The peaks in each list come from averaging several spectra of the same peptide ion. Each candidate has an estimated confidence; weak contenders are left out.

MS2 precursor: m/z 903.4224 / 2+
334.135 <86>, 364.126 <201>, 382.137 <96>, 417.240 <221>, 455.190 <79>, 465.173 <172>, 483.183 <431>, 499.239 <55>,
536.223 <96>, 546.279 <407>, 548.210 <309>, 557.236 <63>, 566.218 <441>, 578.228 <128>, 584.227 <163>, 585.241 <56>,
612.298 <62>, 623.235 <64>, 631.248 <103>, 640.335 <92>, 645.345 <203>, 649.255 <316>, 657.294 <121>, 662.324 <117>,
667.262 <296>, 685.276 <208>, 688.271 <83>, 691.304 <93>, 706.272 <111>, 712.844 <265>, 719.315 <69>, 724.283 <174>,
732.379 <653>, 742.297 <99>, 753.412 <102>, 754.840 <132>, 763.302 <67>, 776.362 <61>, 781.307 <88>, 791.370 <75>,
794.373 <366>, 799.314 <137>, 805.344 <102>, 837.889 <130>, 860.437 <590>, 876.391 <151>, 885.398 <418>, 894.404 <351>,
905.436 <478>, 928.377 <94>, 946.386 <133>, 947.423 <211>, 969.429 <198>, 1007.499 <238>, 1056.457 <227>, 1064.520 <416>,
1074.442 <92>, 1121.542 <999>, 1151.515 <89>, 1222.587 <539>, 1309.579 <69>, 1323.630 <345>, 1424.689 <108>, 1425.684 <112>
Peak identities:
y3 417.240
y4 546.279
y5 645.345
y6 732.379
y7 860.437
y8 1007.499
y9 1064.520
y10 1121.542
y11 1222.587
y12 1323.630
y12^2 662.324
y13 1424.689
y13^2 712.844
y14^2 794.373
y15^2 837.889
b3 382.137
b4 483.183
b5 584.227
b6 685.276
b7 742.297
b8 799.314
b9 946.386
b10 1074.442
b3-H2O 364.126
b4-H2O 465.173
b5-H2O 566.218
b6-H2O 667.262
b7-H2O 724.283
b8-H2O 781.307
b9-H2O 928.377
a4 455.190
parent-H2O^2 894.404
y13 M+1 1425.684
Plausible peptides:
  MSYTTTGGFQSVELER	near certain, 99%
Formula: C77H120N20O28S
Monoisotopic mass: 1804.8302 Da
Explained intensity: 68%
Cleavages seen: 13 of 15
Order not shown by the fragments: L14-R16

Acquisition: The sample was obtained from Zea mays. Precursor fragmentation: CID.